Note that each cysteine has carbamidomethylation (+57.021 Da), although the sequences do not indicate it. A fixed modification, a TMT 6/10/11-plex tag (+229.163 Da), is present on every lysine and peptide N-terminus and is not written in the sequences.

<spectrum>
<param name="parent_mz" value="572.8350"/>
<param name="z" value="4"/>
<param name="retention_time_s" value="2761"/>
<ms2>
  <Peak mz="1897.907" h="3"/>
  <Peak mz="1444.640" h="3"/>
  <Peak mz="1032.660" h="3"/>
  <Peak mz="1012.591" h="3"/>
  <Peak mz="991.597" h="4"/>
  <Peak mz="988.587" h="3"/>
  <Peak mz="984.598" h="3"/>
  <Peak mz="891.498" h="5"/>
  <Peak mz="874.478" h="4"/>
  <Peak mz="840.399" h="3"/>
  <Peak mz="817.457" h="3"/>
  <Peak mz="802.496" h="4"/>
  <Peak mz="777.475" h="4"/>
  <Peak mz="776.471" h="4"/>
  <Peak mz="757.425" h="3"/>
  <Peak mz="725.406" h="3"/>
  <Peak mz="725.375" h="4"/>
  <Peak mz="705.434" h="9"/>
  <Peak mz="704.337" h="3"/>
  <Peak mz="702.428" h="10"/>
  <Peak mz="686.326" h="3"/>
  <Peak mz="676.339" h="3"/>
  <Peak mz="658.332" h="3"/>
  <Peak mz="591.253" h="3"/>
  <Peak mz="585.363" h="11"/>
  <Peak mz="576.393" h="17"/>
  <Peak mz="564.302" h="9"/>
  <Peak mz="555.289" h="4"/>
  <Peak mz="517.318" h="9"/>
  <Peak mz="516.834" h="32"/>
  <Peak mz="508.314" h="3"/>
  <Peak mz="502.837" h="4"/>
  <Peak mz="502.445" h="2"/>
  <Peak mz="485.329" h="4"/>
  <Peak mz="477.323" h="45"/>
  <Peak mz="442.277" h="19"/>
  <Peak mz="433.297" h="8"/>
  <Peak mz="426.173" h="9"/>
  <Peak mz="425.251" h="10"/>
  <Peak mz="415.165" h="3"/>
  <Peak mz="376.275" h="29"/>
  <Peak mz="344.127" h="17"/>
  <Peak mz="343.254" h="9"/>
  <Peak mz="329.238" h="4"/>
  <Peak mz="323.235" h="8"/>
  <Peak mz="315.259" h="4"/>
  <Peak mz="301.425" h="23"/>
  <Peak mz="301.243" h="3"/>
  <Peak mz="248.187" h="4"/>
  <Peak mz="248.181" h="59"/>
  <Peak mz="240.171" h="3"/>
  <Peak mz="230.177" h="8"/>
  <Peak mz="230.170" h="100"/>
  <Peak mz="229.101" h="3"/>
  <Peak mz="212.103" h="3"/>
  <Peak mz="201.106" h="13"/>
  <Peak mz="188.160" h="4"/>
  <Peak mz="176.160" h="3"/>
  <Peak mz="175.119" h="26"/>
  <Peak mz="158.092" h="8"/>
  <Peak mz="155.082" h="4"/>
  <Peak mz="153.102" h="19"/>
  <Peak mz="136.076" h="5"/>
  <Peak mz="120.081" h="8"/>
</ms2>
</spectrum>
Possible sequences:
1) IFKANHPMDAEVTK (confidence 99%)
Elemental formula: C95[13C]12H173N22[15N]3O27S
Calculated monoisotopic mass: 2287.2967 Da
Precursor mass error: +6.2 ppm
Matched intensity: 46%
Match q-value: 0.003
From protein: AP-2 complex subunit alpha-1 (Ap2a1, P17426)
Protein positions: 892-905
Residues the ladder does not order: F2-N5, P7-M8
Marked peaks: immonium F at 120.081; intact tag at 230.170; a1+ at 315.259; b1+ at 343.254; int. PMD at 344.127; y1+ at 376.275; int. PMDA at 415.165; y2+ at 477.323; b5++ at 516.834; y3+ at 576.393; b6++ at 585.363; y4+ at 705.434; y5+ at 776.471; y6-NH3+ at 874.478; y6+ at 891.498; b5+ at 1032.660

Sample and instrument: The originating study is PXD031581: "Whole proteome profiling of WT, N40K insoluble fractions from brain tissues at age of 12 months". Sampled organism(s): Mus musculus. Sample conditions: run type: fraction series; material: hippocampus; time: 12 months of age; extract: RIPA-insoluble fraction (8 M urea, 2% SDS); tmt mix: wild type and N40K transgenic; fraction: 32. Peptides were produced with trypsin as the protease. Instrument: Q Exactive HF, HCD.